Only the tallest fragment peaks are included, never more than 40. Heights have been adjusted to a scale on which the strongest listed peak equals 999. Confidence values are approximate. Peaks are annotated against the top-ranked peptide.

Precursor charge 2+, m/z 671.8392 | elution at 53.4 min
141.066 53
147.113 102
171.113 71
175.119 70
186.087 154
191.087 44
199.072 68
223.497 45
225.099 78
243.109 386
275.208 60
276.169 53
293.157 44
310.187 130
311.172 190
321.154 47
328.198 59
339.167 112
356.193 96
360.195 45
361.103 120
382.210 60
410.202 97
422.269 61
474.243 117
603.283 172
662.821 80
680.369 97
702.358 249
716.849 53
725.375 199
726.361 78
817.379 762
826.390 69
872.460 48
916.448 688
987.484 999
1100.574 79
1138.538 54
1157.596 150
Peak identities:
- y1+ +R, 175.119
- y3+ +AN, 360.195
- y4+ +N, 474.243
- y5+ +E, 603.283
- y6+ +V, 702.358
- y7+ +D, 817.379
- y8+ +V, 916.448
- y9+ +A, 987.484
- y10+ +L, 1100.574
- y11+ +G, 1157.596
- b2+ +AN, 186.087
- b3+ +G, 243.109
- b4+ +L, 356.193
- b3-H2O+, 225.099
- b4-NH3+, 339.167
- b5-NH3+, 410.202
- a4+, 328.198
- internal-GL, 171.113
Potential peptides: {"ANGLAVDVENANR": "99%"}
Chemical formula: C54H91N19O21 | Calculated monoisotopic mass: 1341.6637 Da | Precursor error: +0.1 ppm | Intensity explained: 71% | Bond coverage: 10 of 12 | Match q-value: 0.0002 | Order taken from the database: A1-N2, A11-N12

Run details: The study covers Ramazzottius varieornatus and Hypsibius exemplaris. Sample conditions: material: storage cells; treatment: starved 48 h. Protease for the digest: trypsin. Acquisition: HCD on Orbitrap Exploris 480.